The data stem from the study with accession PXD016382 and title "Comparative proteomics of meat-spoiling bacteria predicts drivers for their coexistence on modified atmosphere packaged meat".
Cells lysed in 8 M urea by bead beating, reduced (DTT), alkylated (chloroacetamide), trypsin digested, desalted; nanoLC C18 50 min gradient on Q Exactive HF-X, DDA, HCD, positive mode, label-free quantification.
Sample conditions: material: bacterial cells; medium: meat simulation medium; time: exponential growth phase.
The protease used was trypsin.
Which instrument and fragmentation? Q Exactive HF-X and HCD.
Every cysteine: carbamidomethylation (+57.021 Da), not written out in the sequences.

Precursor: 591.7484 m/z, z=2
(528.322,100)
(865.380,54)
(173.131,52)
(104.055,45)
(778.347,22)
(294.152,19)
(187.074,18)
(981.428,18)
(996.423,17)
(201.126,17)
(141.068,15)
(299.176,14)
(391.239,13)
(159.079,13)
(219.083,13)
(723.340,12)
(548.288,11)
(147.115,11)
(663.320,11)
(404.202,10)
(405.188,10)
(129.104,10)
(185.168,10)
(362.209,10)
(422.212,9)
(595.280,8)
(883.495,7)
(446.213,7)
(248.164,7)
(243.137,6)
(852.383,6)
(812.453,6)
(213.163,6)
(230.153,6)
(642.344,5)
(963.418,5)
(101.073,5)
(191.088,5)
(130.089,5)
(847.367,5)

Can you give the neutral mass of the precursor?
1181.482 Da, obtained as 2 × (m/z − 1.00728).

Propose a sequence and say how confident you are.
ADMSDDWNTK
Chance of being right: 0.99
Other contenders: n/a

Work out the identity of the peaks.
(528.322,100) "n/a"
(865.380,54) "y_7"
(173.131,52) "n/a"
(104.055,45) "imm M"
(778.347,22) "y_6"
(294.152,19) "n/a"
(187.074,18) "b_2"
(981.428,18) "n/a"
(996.423,17) "y_8"
(201.126,17) "n/a"
(141.068,15) "n/a"
(299.176,14) "n/a"
(391.239,13) "n/a"
(159.079,13) "a_2"
(219.083,13) "n/a"
(723.340,12) "n/a"
(548.288,11) "y_4"
(147.115,11) "y_1"
(663.320,11) "y_5"
(404.202,10) "n/a"
(405.188,10) "n/a"
(129.104,10) "y_1-H2O"
(185.168,10) "n/a"
(362.209,10) "y_3"
(422.212,9) "n/a"
(595.280,8) "n/a"
(883.495,7) "n/a"
(446.213,7) "n/a"
(248.164,7) "y_2"
(243.137,6) "n/a"
(852.383,6) "n/a"
(812.453,6) "n/a"
(213.163,6) "n/a"
(230.153,6) "y_2-H2O"
(642.344,5) "n/a"
(963.418,5) "n/a"
(101.073,5) "n/a"
(191.088,5) "n/a"
(130.089,5) "y_1-NH3"
(847.367,5) "y_7-H2O"
Likely interfering peptide: SIEEGAGFEDK (2+), giving b_2 201.126, y_5 595.280, y_7 723.340, y_8 852.383, y_9 981.428